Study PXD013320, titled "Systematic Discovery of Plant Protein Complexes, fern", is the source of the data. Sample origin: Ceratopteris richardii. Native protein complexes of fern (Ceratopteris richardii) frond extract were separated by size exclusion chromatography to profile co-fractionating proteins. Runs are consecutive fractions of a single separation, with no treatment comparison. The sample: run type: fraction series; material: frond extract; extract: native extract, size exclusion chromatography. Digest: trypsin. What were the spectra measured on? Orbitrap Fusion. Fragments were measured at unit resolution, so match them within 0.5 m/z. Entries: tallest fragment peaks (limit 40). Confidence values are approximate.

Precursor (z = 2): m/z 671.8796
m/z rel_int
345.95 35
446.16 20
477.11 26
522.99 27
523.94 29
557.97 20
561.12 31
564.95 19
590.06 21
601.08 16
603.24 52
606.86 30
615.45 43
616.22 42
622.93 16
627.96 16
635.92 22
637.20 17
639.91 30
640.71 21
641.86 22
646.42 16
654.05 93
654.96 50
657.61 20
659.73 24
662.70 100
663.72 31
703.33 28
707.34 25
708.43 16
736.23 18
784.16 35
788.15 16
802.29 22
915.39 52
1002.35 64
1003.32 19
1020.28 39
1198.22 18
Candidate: ELANLVLIMGNR [99%]
Modifications: none; Molecular formula: C58H103N17O17S; Intensity explained: 29%; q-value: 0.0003; Species: Ceratopteris richardii; Precursor neutral mass: 1341.745 Da; Stretches of unproven order: E1-N4, G10-R12
Labelled peaks: {"y3": 345.95, "y4": 477.11, "b5-18": 522.99, "b5-17": 523.94, "y5": 590.06, "precursor-18^2+": 662.70, "y6": 703.33, "b7-17": 736.23, "y7": 802.29, "y8": 915.39}